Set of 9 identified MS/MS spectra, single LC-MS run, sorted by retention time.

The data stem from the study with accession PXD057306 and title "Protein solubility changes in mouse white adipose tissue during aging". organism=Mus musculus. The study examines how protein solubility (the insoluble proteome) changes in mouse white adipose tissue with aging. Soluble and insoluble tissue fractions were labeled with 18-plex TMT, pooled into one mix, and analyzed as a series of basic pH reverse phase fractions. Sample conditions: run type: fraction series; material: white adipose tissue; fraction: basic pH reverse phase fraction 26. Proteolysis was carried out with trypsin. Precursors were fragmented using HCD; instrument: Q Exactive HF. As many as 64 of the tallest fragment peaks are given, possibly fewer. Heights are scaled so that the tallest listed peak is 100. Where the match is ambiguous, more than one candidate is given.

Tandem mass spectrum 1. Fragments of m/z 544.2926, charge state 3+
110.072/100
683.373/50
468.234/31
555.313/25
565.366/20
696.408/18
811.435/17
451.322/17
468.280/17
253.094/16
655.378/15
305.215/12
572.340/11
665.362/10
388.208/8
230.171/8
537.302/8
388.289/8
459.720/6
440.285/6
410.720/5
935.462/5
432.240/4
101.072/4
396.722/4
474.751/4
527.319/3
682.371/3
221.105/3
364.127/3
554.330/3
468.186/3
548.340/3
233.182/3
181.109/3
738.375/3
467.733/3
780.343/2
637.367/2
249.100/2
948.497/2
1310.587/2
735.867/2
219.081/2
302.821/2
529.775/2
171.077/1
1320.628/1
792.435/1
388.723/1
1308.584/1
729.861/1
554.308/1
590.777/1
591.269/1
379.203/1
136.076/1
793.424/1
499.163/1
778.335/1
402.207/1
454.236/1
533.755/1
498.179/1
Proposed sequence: (+304.21)-YSQHDMNK(+304.21)
How sure: 99%
Runners-up: none found
Modified residues: a TMTpro tag on the N-terminus and a TMTpro tag on K8; Molecular formula: C58[13C]14H113N15[15N]4O21S; Species: Mus musculus; Order taken from the database: none
Identified fragments:
mz,ion
451.322,y1
565.366,y2
696.408,y3
811.435,y4
948.497,y5
474.751,y5^2
468.280,b1
555.313,b2
683.373,b3
410.720,b4^2
935.462,b5
468.234,b5^2
533.755,b6^2
590.777,b7^2
548.340,y2-NH3
793.424,y4-H2O
529.775,y6-H2O^2
537.302,b2-H2O
665.362,b3-H2O
402.207,b4-NH3^2
459.720,b5-NH3^2
440.285,a1
527.319,a2
655.378,a3
253.094,int(HD)
468.186,int(SQHD)
498.179,int(HDMN)
101.072,imm. Q
110.072,imm. H
136.076,imm. Y
305.215,intact tag

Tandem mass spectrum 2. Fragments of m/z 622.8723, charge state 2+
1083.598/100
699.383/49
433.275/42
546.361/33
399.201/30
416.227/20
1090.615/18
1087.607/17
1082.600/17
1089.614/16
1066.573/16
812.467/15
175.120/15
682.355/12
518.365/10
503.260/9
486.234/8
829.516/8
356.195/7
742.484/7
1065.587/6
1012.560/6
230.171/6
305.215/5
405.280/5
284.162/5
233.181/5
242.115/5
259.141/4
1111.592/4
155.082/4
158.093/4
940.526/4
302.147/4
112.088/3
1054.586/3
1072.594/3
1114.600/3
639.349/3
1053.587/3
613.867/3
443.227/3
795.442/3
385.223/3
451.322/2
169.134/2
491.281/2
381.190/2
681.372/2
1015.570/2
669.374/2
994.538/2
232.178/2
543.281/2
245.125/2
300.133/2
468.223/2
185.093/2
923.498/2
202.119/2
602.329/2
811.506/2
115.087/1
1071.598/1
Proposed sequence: (+304.21)-QIPVSPGSR
How sure: 99%
Runners-up: none found
Modified residues: a TMTpro tag on the N-terminus; Molecular formula: C48[13C]7H94N14[15N]2O16; Species: Mus musculus; Order taken from the database: P6-S8
Identified fragments:
mz,ion
175.120,y1
416.227,y4
503.260,y5
602.329,y6
699.383,y7
812.467,y8
433.275,b1
546.361,b2
742.484,b4
829.516,b5
158.093,y1-NH3
245.125,y2-NH3
302.147,y3-NH3
399.201,y4-NH3
486.234,y5-NH3
681.372,y7-H2O
682.355,y7-NH3
795.442,y8-NH3
811.506,b5-H2O
1053.587,b8-NH3
405.280,a1
518.365,a2
613.867,parent-H2O^2
155.082,int(PG)
185.093,int(SP)
242.115,int(SPG)
284.162,int(PVS)
112.088,imm. R-NH3
305.215,intact tag
1054.586,b8-NH3 M+1

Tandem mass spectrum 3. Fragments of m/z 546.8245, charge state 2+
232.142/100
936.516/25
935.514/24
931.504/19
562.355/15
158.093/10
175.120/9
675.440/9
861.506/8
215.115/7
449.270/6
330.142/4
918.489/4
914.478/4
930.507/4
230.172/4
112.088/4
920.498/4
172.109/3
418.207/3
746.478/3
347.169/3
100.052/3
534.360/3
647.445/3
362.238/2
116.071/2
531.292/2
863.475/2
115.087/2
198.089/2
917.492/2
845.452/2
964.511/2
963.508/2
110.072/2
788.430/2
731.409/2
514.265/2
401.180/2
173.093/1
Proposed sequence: (+304.21)-GSLLADGR
How sure: 99%
Runners-up: none found
Modified residues: a TMTpro tag on the N-terminus; Molecular formula: C40[13C]7H82N12[15N]2O15; Species: Mus musculus; Order taken from the database: none
Identified fragments:
mz,ion
175.120,y1
232.142,y2
347.169,y3
418.207,y4
531.292,y5
731.409,y7
362.238,b1
449.270,b2
562.355,b3
675.440,b4
746.478,b5
861.506,b6
158.093,y1-NH3
215.115,y2-NH3
330.142,y3-NH3
401.180,y4-NH3
514.265,y5-NH3
534.360,a3
647.445,a4
112.088,imm. R-NH3

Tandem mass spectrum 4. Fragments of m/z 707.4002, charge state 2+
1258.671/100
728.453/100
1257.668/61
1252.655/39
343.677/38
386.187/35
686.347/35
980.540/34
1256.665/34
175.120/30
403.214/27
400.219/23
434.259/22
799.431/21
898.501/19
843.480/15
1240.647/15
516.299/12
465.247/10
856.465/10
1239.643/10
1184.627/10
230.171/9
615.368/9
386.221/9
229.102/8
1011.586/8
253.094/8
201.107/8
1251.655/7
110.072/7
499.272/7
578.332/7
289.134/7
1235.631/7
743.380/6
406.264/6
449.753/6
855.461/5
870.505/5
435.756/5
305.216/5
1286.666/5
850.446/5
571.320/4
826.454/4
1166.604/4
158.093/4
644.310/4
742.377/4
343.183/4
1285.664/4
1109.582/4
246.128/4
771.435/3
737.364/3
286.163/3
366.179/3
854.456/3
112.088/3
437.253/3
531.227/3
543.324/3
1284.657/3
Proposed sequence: (+304.21)-EHDLVLPMR
How sure: 99%
Runners-up: none found
Modified residues: a TMTpro tag on the N-terminus; Molecular formula: C56[13C]7H105N15[15N]2O17S; Species: Mus musculus; Order taken from the database: P7-M8
Identified fragments:
mz,ion
175.120,y1
403.214,y3
516.299,y4
615.368,y5
728.453,y6
843.480,y7
980.540,y8
434.259,b1
571.320,b2
686.347,b3
799.431,b4
400.219,b4^2
898.501,b5
449.753,b5^2
1011.586,b6
158.093,y1-NH3
289.134,y2-NH3
386.187,y3-NH3
499.272,y4-NH3
826.454,y7-NH3
406.264,a1
543.324,a2
771.435,a4
870.505,a5
201.107,int(PM-CO)
229.102,int(PM)
253.094,int(HD)
366.179,int(HDL)
465.247,int(HDLV)
110.072,imm. H
112.088,imm. R-NH3
305.216,intact tag

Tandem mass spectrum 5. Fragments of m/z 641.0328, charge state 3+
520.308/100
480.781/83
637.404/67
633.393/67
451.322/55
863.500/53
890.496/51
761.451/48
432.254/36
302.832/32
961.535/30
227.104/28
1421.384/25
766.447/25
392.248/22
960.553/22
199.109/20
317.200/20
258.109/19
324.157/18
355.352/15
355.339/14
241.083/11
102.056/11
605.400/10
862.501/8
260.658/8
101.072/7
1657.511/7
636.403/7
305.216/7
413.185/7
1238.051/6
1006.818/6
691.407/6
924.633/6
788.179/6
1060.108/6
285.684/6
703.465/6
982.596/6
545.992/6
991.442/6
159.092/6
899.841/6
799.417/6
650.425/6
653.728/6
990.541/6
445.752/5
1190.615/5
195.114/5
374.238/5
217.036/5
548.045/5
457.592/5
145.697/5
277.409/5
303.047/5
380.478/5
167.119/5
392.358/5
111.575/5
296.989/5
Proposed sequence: (+304.21)-SQLQEAPPEWK(+304.21)
How sure: 99%
Runners-up: none found
Modified residues: a TMTpro tag on the N-terminus and a TMTpro tag on K11; Molecular formula: C75[13C]14H139N17[15N]4O25; Species: Mus musculus; Order taken from the database: none
Identified fragments:
mz,ion
451.322,y1
637.404,y2
766.447,y3
863.500,y4
432.254,y4^2
960.553,y5
480.781,y5^2
392.248,b1
520.308,b2
633.393,b3
761.451,b4
890.496,b5
961.535,b6
605.400,a3
862.501,a5
167.119,int(PP-CO)
195.114,int(PP)
199.109,int(PE-CO)
227.104,int(PE)
258.109,int(QE)
324.157,int(PPE)
413.185,int(PEW)
101.072,imm. Q
102.056,imm. E
159.092,imm. W
305.216,intact tag

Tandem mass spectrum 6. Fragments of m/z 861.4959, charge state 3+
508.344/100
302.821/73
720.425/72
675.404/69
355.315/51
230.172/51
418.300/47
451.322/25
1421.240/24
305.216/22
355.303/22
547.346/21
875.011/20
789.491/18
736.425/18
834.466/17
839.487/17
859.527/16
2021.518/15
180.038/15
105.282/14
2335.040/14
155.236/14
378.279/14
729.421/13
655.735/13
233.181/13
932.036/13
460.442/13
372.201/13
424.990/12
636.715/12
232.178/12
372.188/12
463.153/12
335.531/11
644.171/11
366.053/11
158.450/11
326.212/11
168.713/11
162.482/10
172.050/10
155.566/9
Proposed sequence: (+304.21)-LEQIAEEQK(+304.21)ANPDGK(+304.21)
How sure: 99%
Runners-up: none found
Modified residues: a TMTpro tag on the N-terminus, a TMTpro tag on K9 and a TMTpro tag on K15; Molecular formula: C94[13C]21H191N23[15N]6O36; Species: Mus musculus; Order taken from the database: I4-A5, E6-K9, P12-D13
Identified fragments:
mz,ion
451.322,y1
508.344,y2
720.425,y4
834.466,y5
418.300,b1
547.346,b2
675.404,b3
859.527,b5
839.487,b9^2
875.011,b10^2
932.036,b11^2
305.216,intact tag

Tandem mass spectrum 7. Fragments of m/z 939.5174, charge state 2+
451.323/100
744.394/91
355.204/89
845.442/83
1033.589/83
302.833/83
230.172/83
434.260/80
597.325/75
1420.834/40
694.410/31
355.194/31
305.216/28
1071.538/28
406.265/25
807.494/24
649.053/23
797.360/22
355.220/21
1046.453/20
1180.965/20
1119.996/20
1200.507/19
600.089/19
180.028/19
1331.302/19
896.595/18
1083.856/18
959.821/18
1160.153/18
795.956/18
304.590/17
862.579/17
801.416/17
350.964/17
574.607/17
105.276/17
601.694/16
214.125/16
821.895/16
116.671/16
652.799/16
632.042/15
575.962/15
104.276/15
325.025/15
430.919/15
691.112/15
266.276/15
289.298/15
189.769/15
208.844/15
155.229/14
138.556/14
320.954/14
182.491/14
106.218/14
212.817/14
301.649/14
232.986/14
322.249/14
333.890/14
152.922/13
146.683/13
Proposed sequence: (+304.21)-EYFTPELNEK(+304.21)
How sure: 99%
Runners-up: none found
Modified residues: a TMTpro tag on the N-terminus and a TMTpro tag on K10; Molecular formula: C74[13C]14H134N14[15N]4O26; Species: Mus musculus; Order taken from the database: P5-E6, N8-E9
Identified fragments:
mz,ion
451.323,y1
694.410,y3
807.494,y4
1033.589,y6
434.260,b1
597.325,b2
744.394,b3
845.442,b4
1071.538,b6
406.265,a1
305.216,intact tag

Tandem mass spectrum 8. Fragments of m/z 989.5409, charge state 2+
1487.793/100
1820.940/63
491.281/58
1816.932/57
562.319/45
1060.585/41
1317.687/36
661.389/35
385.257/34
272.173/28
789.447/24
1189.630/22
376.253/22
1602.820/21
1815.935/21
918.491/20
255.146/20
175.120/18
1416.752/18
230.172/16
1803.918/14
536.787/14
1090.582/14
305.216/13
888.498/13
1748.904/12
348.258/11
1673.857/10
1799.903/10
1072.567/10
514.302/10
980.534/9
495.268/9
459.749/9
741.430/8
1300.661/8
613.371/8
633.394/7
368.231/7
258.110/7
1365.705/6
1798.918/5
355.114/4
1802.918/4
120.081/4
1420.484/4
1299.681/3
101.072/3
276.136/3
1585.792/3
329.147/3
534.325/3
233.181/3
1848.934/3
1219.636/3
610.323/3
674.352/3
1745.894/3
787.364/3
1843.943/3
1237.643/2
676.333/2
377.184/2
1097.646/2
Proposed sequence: (+304.21)-ADAVQEATFQVELPR
How sure: 99%
Runners-up: none found
Modified residues: a TMTpro tag on the N-terminus; Molecular formula: C81[13C]7H141N21[15N]2O28; Species: Mus musculus; Order taken from the database: A7-T8
Identified fragments:
mz,ion
175.120,y1
272.173,y2
385.257,y3
514.302,y4
613.371,y5
741.430,y6
888.498,y7
1060.585,y9
1189.630,y10
1317.687,y11
1416.752,y12
1487.793,y13
1602.820,y14
376.253,b1
491.281,b2
562.319,b3
661.389,b4
789.447,b5
918.491,b6
1090.582,b8
1237.643,b9
1365.705,b10
255.146,y2-NH3
368.231,y3-NH3
1299.681,y11-H2O
1300.661,y11-NH3
1585.792,y14-NH3
1072.567,b8-H2O
1219.636,b9-H2O
348.258,a1
534.325,a3
633.394,a4
980.534,parent-H2O^2
258.110,int(QE)
276.136,int(FQ)
329.147,int(QEA)
377.184,int(TFQ)
101.072,imm. Q
120.081,imm. F
305.216,intact tag

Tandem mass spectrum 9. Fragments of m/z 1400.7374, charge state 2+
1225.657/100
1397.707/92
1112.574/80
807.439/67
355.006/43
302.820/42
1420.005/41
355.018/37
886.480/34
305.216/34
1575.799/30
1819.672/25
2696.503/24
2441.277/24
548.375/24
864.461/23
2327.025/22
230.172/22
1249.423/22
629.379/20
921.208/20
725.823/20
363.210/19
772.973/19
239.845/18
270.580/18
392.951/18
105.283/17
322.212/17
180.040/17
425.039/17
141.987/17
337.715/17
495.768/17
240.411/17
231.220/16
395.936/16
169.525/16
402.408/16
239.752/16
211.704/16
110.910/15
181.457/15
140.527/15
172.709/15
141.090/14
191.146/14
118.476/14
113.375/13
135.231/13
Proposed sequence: (+42.01)-SMNK(+304.21)GPTLLDGDLPEQENVLQR
How sure: 90%
Runners-up: none found
Modified residues: acetylation on the N-terminus and a TMTpro tag on K4; Molecular formula: C113[13C]7H199N31[15N]2O41S; Species: Mus musculus; Order taken from the database: S1-K4, P6-D10, G11-D12, P14-E15, Q16-E17, N18-R22
Identified fragments:
mz,ion
629.379,y5
886.480,y7
1112.574,y9
1225.657,y10
1397.707,y12
807.439,b4
864.461,b5
1575.799,b12
305.216,intact tag